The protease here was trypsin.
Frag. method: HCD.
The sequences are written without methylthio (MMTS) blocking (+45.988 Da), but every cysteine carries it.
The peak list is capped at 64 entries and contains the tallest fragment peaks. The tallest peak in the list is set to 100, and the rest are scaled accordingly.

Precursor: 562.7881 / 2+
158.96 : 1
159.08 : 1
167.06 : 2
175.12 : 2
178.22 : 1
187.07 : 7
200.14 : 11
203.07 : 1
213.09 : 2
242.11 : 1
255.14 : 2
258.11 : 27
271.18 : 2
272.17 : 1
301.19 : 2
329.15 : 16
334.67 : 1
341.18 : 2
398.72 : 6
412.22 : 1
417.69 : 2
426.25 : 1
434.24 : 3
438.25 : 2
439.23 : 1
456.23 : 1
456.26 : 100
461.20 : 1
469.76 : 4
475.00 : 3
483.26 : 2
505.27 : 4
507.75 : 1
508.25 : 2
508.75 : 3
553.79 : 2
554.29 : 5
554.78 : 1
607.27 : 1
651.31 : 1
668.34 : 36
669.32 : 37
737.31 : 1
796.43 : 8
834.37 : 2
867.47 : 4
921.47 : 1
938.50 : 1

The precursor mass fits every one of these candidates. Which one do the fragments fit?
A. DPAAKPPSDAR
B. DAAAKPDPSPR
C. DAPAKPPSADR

B, that is, DAAAKPDPSPR.

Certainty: high, 99%
Interpreted peaks: a2 (159.08), y1 (175.12), b2 (187.07), internal-AK (200.14), internal-PD (213.09), y2-NH3 (255.14), b3 (258.11), internal-AAK (271.18), y2 (272.17), b4 (329.15), y6++ (334.67), internal-KPD (341.18), y7++ (398.72), internal-AKPD (412.22), y8++ (434.24), y4-H2O (438.25), b5-H2O (439.23), y4 (456.26), y9++ (469.76), y10++ (505.27), precursor-H2O++ (553.79), b6 (554.29), b7-H2O (651.31), y6 (668.34), b7 (669.32), y7 (796.43), y8 (867.47), y9 (938.50)